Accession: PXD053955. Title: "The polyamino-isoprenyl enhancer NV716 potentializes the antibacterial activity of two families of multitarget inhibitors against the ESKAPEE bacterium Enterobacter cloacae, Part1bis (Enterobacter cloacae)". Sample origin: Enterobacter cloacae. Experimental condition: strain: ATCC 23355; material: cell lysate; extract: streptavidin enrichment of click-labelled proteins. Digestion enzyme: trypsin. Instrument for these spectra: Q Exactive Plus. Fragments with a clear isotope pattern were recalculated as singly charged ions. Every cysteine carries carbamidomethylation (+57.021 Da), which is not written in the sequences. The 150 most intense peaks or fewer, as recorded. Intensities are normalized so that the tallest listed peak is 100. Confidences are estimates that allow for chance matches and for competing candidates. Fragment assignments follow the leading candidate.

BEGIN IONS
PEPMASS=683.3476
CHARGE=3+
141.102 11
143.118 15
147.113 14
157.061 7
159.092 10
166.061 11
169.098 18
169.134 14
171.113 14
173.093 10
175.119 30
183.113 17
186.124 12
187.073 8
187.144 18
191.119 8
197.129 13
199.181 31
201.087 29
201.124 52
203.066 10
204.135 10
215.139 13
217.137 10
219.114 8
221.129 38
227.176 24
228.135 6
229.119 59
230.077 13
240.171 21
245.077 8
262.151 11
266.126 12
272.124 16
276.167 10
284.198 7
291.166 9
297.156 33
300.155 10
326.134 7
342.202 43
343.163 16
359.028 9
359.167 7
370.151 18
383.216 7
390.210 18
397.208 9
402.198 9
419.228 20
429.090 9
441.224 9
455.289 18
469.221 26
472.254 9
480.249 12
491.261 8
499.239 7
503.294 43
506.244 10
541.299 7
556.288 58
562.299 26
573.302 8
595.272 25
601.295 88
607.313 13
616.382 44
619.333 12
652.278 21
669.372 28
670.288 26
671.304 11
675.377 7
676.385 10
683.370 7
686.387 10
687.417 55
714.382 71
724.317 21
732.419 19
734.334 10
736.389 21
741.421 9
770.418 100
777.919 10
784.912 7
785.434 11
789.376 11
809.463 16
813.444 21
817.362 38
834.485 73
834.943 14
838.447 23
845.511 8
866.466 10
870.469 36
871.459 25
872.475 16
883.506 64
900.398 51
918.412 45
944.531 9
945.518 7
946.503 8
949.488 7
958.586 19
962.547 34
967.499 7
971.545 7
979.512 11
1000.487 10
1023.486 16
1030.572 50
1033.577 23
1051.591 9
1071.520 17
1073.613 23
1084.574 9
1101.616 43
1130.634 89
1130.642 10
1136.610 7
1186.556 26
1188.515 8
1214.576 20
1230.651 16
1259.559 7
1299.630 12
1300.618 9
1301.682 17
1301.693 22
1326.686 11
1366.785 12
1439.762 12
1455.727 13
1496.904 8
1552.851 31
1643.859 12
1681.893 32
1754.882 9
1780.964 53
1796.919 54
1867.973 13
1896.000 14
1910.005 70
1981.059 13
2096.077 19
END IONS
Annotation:
1130.634	y10+
834.485	y7+
687.417	y6+
900.398	b8-H2O+
918.412	b8+
616.382	y5+
503.294	y4+
817.362	b7+
962.547	y8+
297.156	internal PAQ
175.119	y1+
469.221	b4+
1033.577	y9+
370.151	b3+
390.210	y3+
262.151	y2+
166.061	b1+
944.531	y8-H2O+
441.224	a4+
945.518	y8-NH3+
Peptide call: [Formyl]-HFGVSNFTPAQFALLQSR (85%); or none of these (15%)
PTMs: formylation on the N-terminus
Elemental formula: C94H138N26O26
Error: -3.2 ppm
Share of listed intensity explained: 21%